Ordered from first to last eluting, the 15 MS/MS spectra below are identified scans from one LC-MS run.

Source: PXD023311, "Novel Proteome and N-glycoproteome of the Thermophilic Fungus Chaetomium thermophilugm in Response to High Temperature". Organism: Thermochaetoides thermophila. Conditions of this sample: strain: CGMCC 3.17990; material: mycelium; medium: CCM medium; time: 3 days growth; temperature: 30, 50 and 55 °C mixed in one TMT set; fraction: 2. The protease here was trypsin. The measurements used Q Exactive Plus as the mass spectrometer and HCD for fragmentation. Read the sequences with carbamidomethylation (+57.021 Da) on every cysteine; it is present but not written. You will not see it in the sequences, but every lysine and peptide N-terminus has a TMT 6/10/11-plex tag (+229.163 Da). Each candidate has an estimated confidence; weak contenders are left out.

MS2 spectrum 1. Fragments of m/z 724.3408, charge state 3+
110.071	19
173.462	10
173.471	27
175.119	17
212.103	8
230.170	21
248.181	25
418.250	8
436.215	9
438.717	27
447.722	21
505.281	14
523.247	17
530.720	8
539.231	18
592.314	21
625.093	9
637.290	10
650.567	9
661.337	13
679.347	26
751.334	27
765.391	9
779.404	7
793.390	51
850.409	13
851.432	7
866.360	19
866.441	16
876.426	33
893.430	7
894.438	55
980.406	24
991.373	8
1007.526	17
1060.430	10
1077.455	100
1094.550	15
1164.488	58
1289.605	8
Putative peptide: STSSSNTLSPNDNNSSSSR
Probability: 0.99
Modifications: only the fixed ones; Chemical formula: C80[13C]4H140N27[15N]O39; Calculated monoisotopic mass: 2169.9937 Da; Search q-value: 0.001; Organism: Chaetomium thermophilum; Order not shown by the fragments: S1-T2
Labelled peaks: 1077.46: y_10 | 1164.49: y_11 | 894.44: b_7 | 793.39: b_6 | 876.43: b_7-H2O | 751.33: y_7 | 679.35: b_5 | 980.41: y_9 | 230.17: cleaved tag | 592.31: b_4 | 866.36: y_8 | 539.23: y_10++ | 1007.53: b_8 | 175.12: y_1 | 523.25: y_5 | 866.44: a_7 | 1094.55: b_9 | 505.28: b_3 | 661.34: b_5-H2O | 1060.43: y_10-NH3 | 637.29: y_6 | 765.39: a_6 | 436.22: y_4 | 212.10: int PN | 418.25: b_2 | 530.72: y_10-NH3++

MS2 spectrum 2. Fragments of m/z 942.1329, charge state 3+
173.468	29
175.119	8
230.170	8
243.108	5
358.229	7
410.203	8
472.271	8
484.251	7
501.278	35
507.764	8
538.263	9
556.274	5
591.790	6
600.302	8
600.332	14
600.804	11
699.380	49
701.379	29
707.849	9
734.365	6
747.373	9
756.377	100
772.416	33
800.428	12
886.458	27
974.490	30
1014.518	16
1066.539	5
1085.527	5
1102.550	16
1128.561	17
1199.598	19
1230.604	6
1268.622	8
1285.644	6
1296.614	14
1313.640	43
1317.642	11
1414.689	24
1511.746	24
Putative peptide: QNQTANQNANPPSQQSSTPTPGATR
Probability: 0.99
Modifications: only the fixed ones; Chemical formula: C111[13C]4H187N38[15N]O44; Calculated monoisotopic mass: 2823.3699 Da; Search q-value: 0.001; Organism: Chaetomium thermophilum; Order not shown by the fragments: P19-T20, P21-T24
Labelled peaks: 756.38: y_15++ | 699.38: y_7 | 1313.64: b_10 | 501.28: y_5 | 772.42: b_5 | 974.49: y_10 | 701.38: b_4 | 886.46: b_6 | 1511.75: y_15 | 1414.69: y_14 | 1199.60: b_9 | 1128.56: b_8 | 1014.52: b_7 | 1102.55: y_11 | 1296.61: b_10-NH3 | 600.33: b_3 | 800.43: y_8 | 1317.64: y_13 | 538.26: int PPSQQ | 707.85: y_14++ | 747.37: y_15-H2O++ | 175.12: y_1 | 230.17: cleaved tag | 472.27: b_2 | 410.20: int PPSQ | 484.25: y_5-NH3 | 358.23: b_1 | 1285.64: a_10 | 1230.60: y_12 | 243.11: int NQ | 1085.53: y_11-NH3

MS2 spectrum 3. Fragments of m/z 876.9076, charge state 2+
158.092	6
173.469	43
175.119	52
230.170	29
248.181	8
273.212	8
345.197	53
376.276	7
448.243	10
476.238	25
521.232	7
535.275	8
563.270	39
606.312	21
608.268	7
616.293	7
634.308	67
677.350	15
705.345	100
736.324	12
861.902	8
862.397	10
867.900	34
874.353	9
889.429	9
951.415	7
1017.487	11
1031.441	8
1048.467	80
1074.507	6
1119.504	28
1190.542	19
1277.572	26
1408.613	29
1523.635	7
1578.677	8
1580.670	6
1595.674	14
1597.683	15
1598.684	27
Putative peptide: DMSAAPSQGASGSSDR
Probability: 0.99
Modifications: only the fixed ones; Chemical formula: C65[13C]4H114N21[15N]O29S; Calculated monoisotopic mass: 1751.7947 Da; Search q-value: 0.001; Organism: Chaetomium thermophilum; Order not shown by the fragments: G12-D15
Labelled peaks: 705.35: b_5 | 1048.47: y_11 | 634.31: b_4 | 345.20: b_1 | 175.12: y_1 | 563.27: b_3 | 867.90: precursor-H2O++ | 230.17: cleaved tag | 1408.61: y_15 | 1119.50: y_12 | 1277.57: y_14 | 476.24: b_2 | 606.31: a_4 | 1190.54: y_13 | 677.35: a_5 | 736.32: y_8 | 1017.49: b_8 | 448.24: a_2 | 889.43: b_7 | 1578.68: b_15 | 1031.44: y_11-NH3 | 535.28: a_3 | 951.42: y_10 | 521.23: y_5 | 616.29: b_4-H2O | 608.27: y_6 | 1074.51: b_9 | 158.09: y_1-NH3

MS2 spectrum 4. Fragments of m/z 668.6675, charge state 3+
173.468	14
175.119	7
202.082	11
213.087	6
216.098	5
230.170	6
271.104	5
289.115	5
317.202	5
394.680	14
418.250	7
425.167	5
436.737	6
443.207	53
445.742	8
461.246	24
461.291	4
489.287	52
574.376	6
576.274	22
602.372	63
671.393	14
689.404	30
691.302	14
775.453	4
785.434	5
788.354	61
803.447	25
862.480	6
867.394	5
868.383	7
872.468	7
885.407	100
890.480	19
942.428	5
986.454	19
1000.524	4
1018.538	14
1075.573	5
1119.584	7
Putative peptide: STAISNSQTPPDDASQR
Probability: 0.99
Modifications: only the fixed ones; Chemical formula: C78[13C]4H135N24[15N]O33; Calculated monoisotopic mass: 2002.9759 Da; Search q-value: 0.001; Organism: Chaetomium thermophilum; Order not shown by the fragments: A14-Q16
Labelled peaks: 885.41: y_8 | 602.37: b_4 | 788.35: y_7 | 443.21: y_8++ | 489.29: b_3 | 689.40: b_5 | 803.45: b_6 | 461.25: y_4 | 576.27: y_5 | 890.48: b_7 | 986.45: y_9 | 691.30: y_6 | 1018.54: b_8 | 394.68: y_7++ | 671.39: b_5-H2O | 202.08: int SN | 872.47: b_7-H2O | 1119.58: b_9 | 418.25: b_2 | 175.12: y_1 | 868.38: y_8-NH3 | 230.17: cleaved tag | 213.09: int PD | 574.38: a_4 | 862.48: a_7 | 271.10: int SNS-H2O | 785.43: b_6-H2O | 216.10: int SQ | 867.39: y_8-H2O | 289.12: int SNS | 425.17: int PPDD | 317.20: b_1 | 461.29: a_3 | 775.45: a_6 | 1000.52: b_8-H2O

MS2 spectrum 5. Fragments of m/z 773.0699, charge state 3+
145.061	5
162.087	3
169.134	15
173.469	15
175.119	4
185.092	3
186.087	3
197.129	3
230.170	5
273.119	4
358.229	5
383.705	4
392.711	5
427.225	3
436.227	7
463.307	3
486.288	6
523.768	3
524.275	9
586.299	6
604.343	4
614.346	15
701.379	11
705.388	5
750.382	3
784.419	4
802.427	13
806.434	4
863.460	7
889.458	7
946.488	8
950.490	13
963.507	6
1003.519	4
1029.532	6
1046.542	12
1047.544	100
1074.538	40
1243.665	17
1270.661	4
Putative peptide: QQQSTSGQPVPSGTTAATVSR
Probability: 0.99
Modifications: only the fixed ones; Chemical formula: C92[13C]4H162N29[15N]O36; Calculated monoisotopic mass: 2316.1873 Da; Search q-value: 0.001; Organism: Chaetomium thermophilum; Order not shown by the fragments: P9-V10, A16-S20
Labelled peaks: 1047.54: y_11 | 1074.54: b_8 | 1243.67: y_13 | 169.13: int PV-CO | 614.35: b_3 | 802.43: b_5 | 950.49: y_10 | 1046.54: a_8 | 701.38: b_4 | 524.28: y_11++ | 946.49: b_7 | 863.46: y_9 | 889.46: b_6 | 486.29: b_2 | 1029.53: y_11-H2O | 705.39: y_7 | 230.17: cleaved tag | 358.23: b_1 | 145.06: int SG | 273.12: int SGQ | 784.42: b_5-H2O | 604.34: y_6 | 175.12: y_1 | 1270.66: b_10 | 806.43: y_8 | 186.09: int GQ | 185.09: int PS | 197.13: int PV

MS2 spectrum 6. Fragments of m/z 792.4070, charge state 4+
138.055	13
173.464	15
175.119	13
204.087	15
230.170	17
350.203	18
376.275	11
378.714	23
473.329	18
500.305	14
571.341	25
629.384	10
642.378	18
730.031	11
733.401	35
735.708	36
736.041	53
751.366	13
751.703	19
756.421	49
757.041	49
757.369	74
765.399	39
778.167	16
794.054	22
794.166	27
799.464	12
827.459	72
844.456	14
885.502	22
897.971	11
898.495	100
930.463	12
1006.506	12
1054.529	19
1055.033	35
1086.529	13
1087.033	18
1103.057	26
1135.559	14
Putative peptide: QAAAAGGAAPPSENNTPPPAARPTPPPM[Oxidation]ER
Probability: 0.90
Modifications: oxidation on M28; Chemical formula: C132[13C]4H217N40[15N]O44S; Calculated monoisotopic mass: 3165.5828 Da; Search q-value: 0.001; Organism: Chaetomium thermophilum; Order not shown by the fragments: Q1-A3, P11-T16, P17-E29
Labelled peaks: 898.50: b_9 | 757.37: y_21+++ isotope | 827.46: b_8 | 756.42: b_7 | 757.04: y_21+++ | 765.40: y_14++ | 733.40: y_14-CH4SO++ | 1055.03: y_20-CH4SO++ isotope | 571.34: b_4 | 1054.53: y_20-CH4SO++ | 1087.03: y_20++ isotope | 642.38: b_5 | 230.17: cleaved tag | 500.31: b_3 | 175.12: y_1 | 1086.53: y_20++ | 799.46: a_8

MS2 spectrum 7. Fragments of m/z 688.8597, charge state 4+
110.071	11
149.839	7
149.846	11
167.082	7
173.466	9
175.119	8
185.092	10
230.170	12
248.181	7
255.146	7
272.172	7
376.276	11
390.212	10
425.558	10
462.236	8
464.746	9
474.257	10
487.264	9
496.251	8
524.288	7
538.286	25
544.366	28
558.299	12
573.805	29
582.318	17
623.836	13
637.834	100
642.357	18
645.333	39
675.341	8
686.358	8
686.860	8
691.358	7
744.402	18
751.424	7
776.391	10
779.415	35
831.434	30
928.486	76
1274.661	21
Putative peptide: FAGHHPAQAQPPPTSAPSVSASQPR
Probability: 0.99
Modifications: only the fixed ones; Chemical formula: C118[13C]4H187N36[15N]O36; Calculated monoisotopic mass: 2751.4044 Da; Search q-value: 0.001; Organism: Chaetomium thermophilum; Order not shown by the fragments: F1-H4, P6-A7, P12-A16, S22-Q23
Labelled peaks: 637.83: b_10++ | 928.49: y_9 | 645.33: y_6 | 779.42: b_5 | 831.43: y_8 | 573.81: b_9++ | 538.29: b_8++ | 1274.66: b_10 | 642.36: b_4 | 744.40: y_7 | 230.17: cleaved tag | 558.30: y_5 | 110.07: imm(H) | 474.26: b_7++ | 185.09: int PS | 390.21: b_5++ | 425.56: b_10+++ | 464.75: y_9++ | 487.26: y_4 | 686.86: b_11++ isotope | 496.25: int PAQAQ | 686.36: b_11++ | 175.12: y_1 | 272.17: y_2 | 167.08: int PS-H2O | 691.36: y_14++ | 751.42: a_5 | 255.15: y_2-NH3

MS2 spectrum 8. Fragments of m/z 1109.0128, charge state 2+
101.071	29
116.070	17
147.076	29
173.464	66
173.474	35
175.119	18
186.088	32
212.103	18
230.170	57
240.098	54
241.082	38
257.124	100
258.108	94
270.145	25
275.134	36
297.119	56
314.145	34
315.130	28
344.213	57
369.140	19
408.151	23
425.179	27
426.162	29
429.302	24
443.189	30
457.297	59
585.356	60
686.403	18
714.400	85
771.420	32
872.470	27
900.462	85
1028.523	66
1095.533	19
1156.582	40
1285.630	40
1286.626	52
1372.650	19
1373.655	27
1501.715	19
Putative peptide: NIQEGEQQESQQEGQQQ
Probability: 0.99
Modifications: only the fixed ones; Chemical formula: C85[13C]4H142N27[15N]O38; Calculated monoisotopic mass: 2216.0144 Da; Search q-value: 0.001; Organism: Chaetomium thermophilum; Order not shown by the fragments: Q11-Q15
Labelled peaks: 257.12: y_2-H2O | 258.11: y_2-NH3 | 900.46: b_6 | 714.40: b_4 | 1028.52: b_7 | 585.36: b_3 | 457.30: b_2 | 230.17: cleaved tag | 344.21: b_1 | 297.12: int QEG-H2O | 1286.63: b_9 isotope | 1156.58: b_8 | 1285.63: b_9 | 275.13: y_2 | 314.15: int GQQ | 186.09: int GQ | 771.42: b_5 | 443.19: y_4-NH3 | 101.07: imm(Q) | 147.08: y_1 | 315.13: int QEG | 1373.66: b_10 isotope | 872.47: a_6 | 429.30: a_2 | 1372.65: b_10 | 686.40: a_4

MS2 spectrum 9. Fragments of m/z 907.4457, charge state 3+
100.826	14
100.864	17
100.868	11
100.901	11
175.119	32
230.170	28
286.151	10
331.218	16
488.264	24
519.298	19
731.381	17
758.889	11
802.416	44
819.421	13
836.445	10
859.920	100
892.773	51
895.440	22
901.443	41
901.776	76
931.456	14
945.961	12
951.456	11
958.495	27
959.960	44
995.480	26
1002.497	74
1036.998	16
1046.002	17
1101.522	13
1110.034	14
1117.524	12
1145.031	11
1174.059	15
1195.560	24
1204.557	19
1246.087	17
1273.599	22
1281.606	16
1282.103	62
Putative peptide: TTSWNRPTGTGQSDAEATQQAQR
Probability: 0.99
Modifications: only the fixed ones; Chemical formula: C108[13C]4H179N36[15N]O42; Calculated monoisotopic mass: 2719.3113 Da; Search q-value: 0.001; Organism: Chaetomium thermophilum; Order not shown by the fragments: W4-N5, P7-Q12, A21-Q22
Labelled peaks: 859.92: b_14++ | 901.78: precursor-NH3+++ | 1002.50: y_9 | 959.96: b_16++ | 802.42: y_7 | 901.44: precursor-H2O+++ | 175.12: y_1 | 230.17: cleaved tag | 958.50: b_6-NH3 | 995.48: b_17++ | 488.26: b_6++ | 1195.56: y_22++ | 1273.60: b_22++ | 895.44: b_15++ | 1204.56: y_11 | 519.30: b_3 | 731.38: y_6 | 1046.00: b_18++ | 1037.00: b_18-H2O++ | 331.22: b_1 | 1174.06: b_20++ | 931.46: y_8 | 1110.03: b_19++ | 1101.52: y_20++ | 819.42: b_5 | 1117.52: y_10 | 758.89: b_12++ | 1145.03: y_21++ | 951.46: y_18++ | 286.15: y_2-NH3

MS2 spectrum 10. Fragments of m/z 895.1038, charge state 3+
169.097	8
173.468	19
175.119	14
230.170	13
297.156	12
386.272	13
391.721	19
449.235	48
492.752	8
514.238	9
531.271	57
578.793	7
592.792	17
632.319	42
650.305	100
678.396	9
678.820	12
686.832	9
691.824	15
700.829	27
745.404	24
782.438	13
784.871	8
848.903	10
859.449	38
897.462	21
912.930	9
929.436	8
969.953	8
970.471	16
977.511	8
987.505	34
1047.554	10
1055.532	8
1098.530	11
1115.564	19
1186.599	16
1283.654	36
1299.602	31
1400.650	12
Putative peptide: RPSPDDSAEDTPAQQNITPMQR
Probability: 0.99
Modifications: only the fixed ones; Chemical formula: C107[13C]4H180N33[15N]O41S; Calculated monoisotopic mass: 2682.2870 Da; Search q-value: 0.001; Organism: Chaetomium thermophilum; Order not shown by the fragments: P2-D5, P19-Q21
Labelled peaks: 650.31: b_10++ | 531.27: y_4 | 449.24: b_6++ | 632.32: y_5 | 859.45: y_7 | 1283.65: y_11 | 987.51: y_8 | 1299.60: b_10 | 700.83: b_11++ | 745.40: y_6 | 897.46: b_6 | 1115.56: y_9 | 391.72: b_5++ | 592.79: b_9++ | 1186.60: y_10 | 970.47: y_8-NH3 | 691.82: b_11-H2O++ | 175.12: y_1 | 782.44: b_5 | 230.17: cleaved tag | 386.27: b_1 | 1400.65: b_11 | 297.16: int PAQ | 1098.53: y_9-NH3 | 848.90: b_14++ | 912.93: b_15++ | 1055.53: b_8 | 784.87: b_13++ | 969.95: b_16++ | 169.10: int PA | 492.75: b_7++

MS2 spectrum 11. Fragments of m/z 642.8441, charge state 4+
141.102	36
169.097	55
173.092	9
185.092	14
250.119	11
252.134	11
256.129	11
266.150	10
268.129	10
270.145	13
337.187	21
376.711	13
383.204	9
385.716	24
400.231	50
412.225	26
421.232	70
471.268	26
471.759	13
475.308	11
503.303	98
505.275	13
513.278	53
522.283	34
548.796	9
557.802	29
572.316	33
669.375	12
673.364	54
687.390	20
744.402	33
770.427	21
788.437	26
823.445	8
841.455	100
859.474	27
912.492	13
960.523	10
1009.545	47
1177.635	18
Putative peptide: SSVPSTATTAASTPAPAPATTAPAGR
Probability: 0.99
Modifications: only the fixed ones; Chemical formula: C106[13C]4H183N30[15N]O39; Calculated monoisotopic mass: 2567.3394 Da; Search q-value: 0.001; Organism: Chaetomium thermophilum; Order not shown by the fragments: S1-V3, P4-S5, T9-T13, P14-A15, P23-R26
Labelled peaks: 841.46: y_9 | 503.30: b_3 | 421.23: y_9++ | 169.10: int PA | 673.36: y_7 | 400.23: y_4 | 1009.55: y_11 | 141.10: int PA-CO | 744.40: y_8 | 572.32: y_6 | 859.47: b_7 | 788.44: b_6 | 471.27: y_5 | 412.23: y_9-H2O++ | 337.19: y_7++ | 770.43: b_6-H2O | 687.39: b_5 | 1177.64: y_13 | 185.09: int PS | 505.28: y_11++ | 912.49: y_10 | 270.15: int TPA | 669.38: b_5-H2O | 252.13: int TPA-H2O | 475.31: a_3 | 266.15: int PAP | 960.52: b_8 | 173.09: int TA | 383.20: y_4-NH3 | 823.45: y_9-H2O

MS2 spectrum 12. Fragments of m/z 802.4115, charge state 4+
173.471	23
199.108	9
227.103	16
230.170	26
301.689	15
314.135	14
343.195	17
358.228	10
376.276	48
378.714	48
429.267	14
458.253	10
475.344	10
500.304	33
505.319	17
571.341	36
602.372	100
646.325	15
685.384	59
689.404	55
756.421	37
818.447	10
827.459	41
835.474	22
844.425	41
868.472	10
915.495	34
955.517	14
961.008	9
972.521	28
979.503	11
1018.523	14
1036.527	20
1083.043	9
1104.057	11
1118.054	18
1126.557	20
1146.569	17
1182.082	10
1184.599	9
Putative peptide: QAAANAAQSEDNAKENYGPESPEK
Probability: 0.99
Modifications: only the fixed ones; Chemical formula: C127[13C]12H219N34[15N]3O49; Calculated monoisotopic mass: 3205.6096 Da; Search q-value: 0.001; Organism: Chaetomium thermophilum; Order not shown by the fragments: N12-A13, K14-E15
Labelled peaks: 602.37: y_3 | 685.38: b_5 | 689.40: y_4 | 376.28: y_1 | 827.46: b_7 | 756.42: b_6 | 571.34: b_4 | 915.50: y_6 | 500.30: b_3 | 972.52: y_7 | 230.17: cleaved tag | 1036.53: b_16++ | 1126.56: y_16++ | 1118.05: b_17++ | 505.32: y_2 | 1146.57: b_18++ | 227.10: int PE | 301.69: y_3++ | 955.52: b_8 | 1018.52: y_14++ | 314.14: int PES | 429.27: b_2 | 979.50: b_15++ | 1182.08: y_17-NH3++ | 458.25: y_6++ | 358.23: b_1 | 868.47: y_11++ | 818.45: y_5 | 1083.04: y_15++ | 961.01: y_13++ | 199.11: int PE-CO

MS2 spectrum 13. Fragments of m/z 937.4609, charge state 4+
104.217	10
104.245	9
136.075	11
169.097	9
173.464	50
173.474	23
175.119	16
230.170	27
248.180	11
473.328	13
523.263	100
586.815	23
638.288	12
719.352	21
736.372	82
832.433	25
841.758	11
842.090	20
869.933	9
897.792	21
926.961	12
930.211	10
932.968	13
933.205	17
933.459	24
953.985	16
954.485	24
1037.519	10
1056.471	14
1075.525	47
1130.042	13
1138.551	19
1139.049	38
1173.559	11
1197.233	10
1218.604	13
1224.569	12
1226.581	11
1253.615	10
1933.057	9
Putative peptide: SGGSGSGLPSRPSDQRPAPGPGGYAPAPTGYDGYAGR
Probability: 0.90
Modifications: only the fixed ones; Chemical formula: C158[13C]4H245N48[15N]O54; Calculated monoisotopic mass: 3745.8036 Da; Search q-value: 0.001; Organism: Chaetomium thermophilum; Order not shown by the fragments: S1-G7, P9-R11, P12-D14, Q15-A25, P26-A27, P28-Y31, G33-G36
Labelled peaks: 523.26: y_5 | 736.37: b_14++ | 1075.53: b_32+++ | 1139.05: y_23++ isotope | 230.17: cleaved tag | 832.43: b_8 | 954.49: b_18-NH3++ isotope | 933.46: precursor-NH3++++ isotope | 586.82: b_11++ | 897.79: b_27+++ | 719.35: b_7 | 842.09: b_25+++ isotope | 1138.55: y_23++ | 933.21: precursor-NH3++++ | 175.12: y_1 | 953.99: b_18-NH3++ | 1056.47: y_10 | 932.97: precursor-H2O++++ | 1130.04: y_23-NH3++ | 638.29: y_6 | 1224.57: y_12 | 136.08: imm(Y) | 841.76: b_25+++ | 1253.62: b_25-NH3++ | 869.93: b_16-NH3++ | 169.10: int PA

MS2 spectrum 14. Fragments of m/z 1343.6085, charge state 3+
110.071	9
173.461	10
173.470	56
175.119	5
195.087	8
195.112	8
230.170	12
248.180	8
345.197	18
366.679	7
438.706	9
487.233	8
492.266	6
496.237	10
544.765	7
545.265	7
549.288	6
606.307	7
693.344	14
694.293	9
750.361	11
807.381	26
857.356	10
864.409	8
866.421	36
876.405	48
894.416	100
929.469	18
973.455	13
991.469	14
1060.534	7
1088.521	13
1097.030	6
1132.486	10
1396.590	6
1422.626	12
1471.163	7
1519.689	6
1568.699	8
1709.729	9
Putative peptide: DFGGSGGSPPPPPSGAQQFGHGAPSEYTFQYSNCTGR
Probability: 0.90
Modifications: only the fixed ones; Chemical formula: C173[13C]4H251N48[15N]O58S; Calculated monoisotopic mass: 4027.8023 Da; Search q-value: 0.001; Organism: Chaetomium thermophilum; Order not shown by the fragments: P12-A23, P24-E26, Y27-T28, F29-Q30, S32-G36
Labelled peaks: 894.42: b_8 | 876.41: b_8-H2O | 866.42: a_8 | 807.38: b_7 | 345.20: b_1 | 991.47: b_9 | 693.34: b_5 | 1088.52: b_10 | 973.46: b_9-H2O | 230.17: cleaved tag | 1422.63: y_26++ | 750.36: b_6 | 1132.49: y_9 | 857.36: y_7 | 694.29: y_6 | 1709.73: y_14 | 110.07: imm(H) | 195.11: int PP | 195.09: int GH | 1471.16: y_27++ | 606.31: b_4 | 549.29: b_3 | 1519.69: y_28++ | 1396.59: y_11 | 492.27: b_2 | 175.12: y_1

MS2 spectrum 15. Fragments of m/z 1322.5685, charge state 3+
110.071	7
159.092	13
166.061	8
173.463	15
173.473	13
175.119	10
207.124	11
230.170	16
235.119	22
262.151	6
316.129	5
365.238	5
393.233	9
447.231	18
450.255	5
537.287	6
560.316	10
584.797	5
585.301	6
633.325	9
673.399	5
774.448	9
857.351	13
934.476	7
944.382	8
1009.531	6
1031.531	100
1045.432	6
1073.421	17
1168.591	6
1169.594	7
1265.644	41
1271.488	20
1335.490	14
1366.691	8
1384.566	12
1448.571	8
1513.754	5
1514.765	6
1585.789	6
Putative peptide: YGSCCSEM[Oxidation]DIWEANNM[Oxidation]ATAFTPHPCTIIGQSR
Probability: 0.90
Modifications: oxidation on M8 and oxidation on M16; Chemical formula: C163[13C]4H254N45[15N]O56S5; Calculated monoisotopic mass: 3964.7150 Da; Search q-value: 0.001; Organism: Chaetomium thermophilum; Order not shown by the fragments: M8-D9, W11-A19, G29-Q30
Labelled peaks: 1031.53: y_9 | 1265.64: y_11 | 235.12: int PH | 1271.49: b_9-CH4SO | 447.23: y_4 | 1073.42: b_7 | 230.17: cleaved tag | 1335.49: b_9 | 159.09: imm(W) | 857.35: b_5 | 1384.57: b_10-CH4SO | 207.12: int PH-CO | 560.32: y_5 | 175.12: y_1 | 393.23: b_1 | 774.45: y_7 | 633.33: y_11++ | 1366.69: y_12 | 944.38: b_6 | 1448.57: b_10 | 110.07: imm(H) | 934.48: y_8 | 1169.59: y_10 isotope | 537.29: b_3 | 1514.77: y_13 isotope | 262.15: y_2 | 585.30: y_10++ isotope | 1168.59: y_10 | 1045.43: a_7 | 365.24: a_1 | 450.26: b_2 | 1513.75: y_13 | 584.80: y_10++ | 316.13: int WE | 673.40: y_6